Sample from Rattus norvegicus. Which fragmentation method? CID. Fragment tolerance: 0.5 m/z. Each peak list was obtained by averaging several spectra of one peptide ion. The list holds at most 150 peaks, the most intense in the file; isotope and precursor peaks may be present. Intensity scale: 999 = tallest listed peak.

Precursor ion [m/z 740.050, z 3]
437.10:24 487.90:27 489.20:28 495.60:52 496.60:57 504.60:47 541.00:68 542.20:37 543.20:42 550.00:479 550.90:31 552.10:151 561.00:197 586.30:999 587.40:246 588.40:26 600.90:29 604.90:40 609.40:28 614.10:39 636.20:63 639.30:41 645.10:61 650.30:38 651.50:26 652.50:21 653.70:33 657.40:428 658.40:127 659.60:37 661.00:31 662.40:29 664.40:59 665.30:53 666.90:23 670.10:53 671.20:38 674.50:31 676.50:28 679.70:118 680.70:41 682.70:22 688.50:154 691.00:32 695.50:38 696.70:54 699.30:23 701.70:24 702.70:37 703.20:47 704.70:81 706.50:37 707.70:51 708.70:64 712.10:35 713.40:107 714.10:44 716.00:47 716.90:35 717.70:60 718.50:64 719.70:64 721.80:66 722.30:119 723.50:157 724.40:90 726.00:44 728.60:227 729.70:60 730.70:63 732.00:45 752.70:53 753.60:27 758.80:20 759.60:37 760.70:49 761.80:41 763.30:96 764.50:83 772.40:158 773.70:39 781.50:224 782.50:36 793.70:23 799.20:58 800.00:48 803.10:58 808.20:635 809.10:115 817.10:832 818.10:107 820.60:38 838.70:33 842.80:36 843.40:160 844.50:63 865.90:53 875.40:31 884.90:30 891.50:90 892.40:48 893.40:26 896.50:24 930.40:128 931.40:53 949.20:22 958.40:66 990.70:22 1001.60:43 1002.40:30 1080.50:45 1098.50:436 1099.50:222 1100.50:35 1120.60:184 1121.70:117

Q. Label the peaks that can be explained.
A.
* 489.20 = y4+
* 586.30 = y5+ +P
* 657.40 = y6+ +A
* 843.40 = y7+ +W
* 930.40 = y8+ +S
* 1098.50 = y10+ +PA
* 550.00 = y10++
* 728.60 = y13++ +QTQ
* 650.30 = b6+
* 763.30 = b7+ +L
* 891.50 = b8+ +Q
* 1120.60 = b10+ +TQ
* 561.00 = b10++
* 688.50 = b13++ +PAS
* 781.50 = b14++ +W
* 817.10 = b15++ +A
* 772.40 = b14-H2O++
* 808.20 = b15-H2O++
* 587.40 = y5+ isotope
* 658.40 = y6+ isotope
* 844.50 = y7+ isotope
* 892.40 = b8+ isotope
* 931.40 = y8+ isotope
* 1099.50 = y10+ isotope
* 1121.70 = b10+ isotope

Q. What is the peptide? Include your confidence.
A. THLVQALQTQPASWAPGQER
How sure: 0.99